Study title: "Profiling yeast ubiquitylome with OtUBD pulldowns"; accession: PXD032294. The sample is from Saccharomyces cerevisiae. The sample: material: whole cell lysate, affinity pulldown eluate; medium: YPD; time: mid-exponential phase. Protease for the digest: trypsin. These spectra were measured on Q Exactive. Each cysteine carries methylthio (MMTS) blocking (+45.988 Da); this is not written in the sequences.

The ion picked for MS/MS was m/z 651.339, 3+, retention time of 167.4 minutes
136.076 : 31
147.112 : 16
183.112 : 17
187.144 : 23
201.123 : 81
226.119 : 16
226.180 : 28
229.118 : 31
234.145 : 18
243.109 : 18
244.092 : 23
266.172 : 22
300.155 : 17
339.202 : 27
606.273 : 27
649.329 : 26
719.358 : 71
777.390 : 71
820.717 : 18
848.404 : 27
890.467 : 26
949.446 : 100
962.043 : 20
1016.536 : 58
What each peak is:
* 949.446 = y8
* 777.390 = b6
* 719.358 = y6
* 136.076 = imm Y
* 848.404 = y7
* 606.273 = y5
* 339.202 = int. PQL
* 649.329 = b5
* 890.467 = b7
* 244.092 = int. EN
* 234.145 = y2
* 243.109 = b2-H2O
* 147.112 = y1
* 226.119 = int. PQ
Best hit: YPQLFQLLTELENESK (prob. 0.99)
Modified residues: none; Chemical formula: C89H138N20O29; Theoretical neutral mass: 1950.9939 Da; Matched intensity: 61%; Bonds covered: 9 of 15; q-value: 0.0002; Protein: Uncharacterized protein YGR111W (YGR111W, P53265); Taxon: Saccharomyces cerevisiae; Measured neutral mass: 1950.995 Da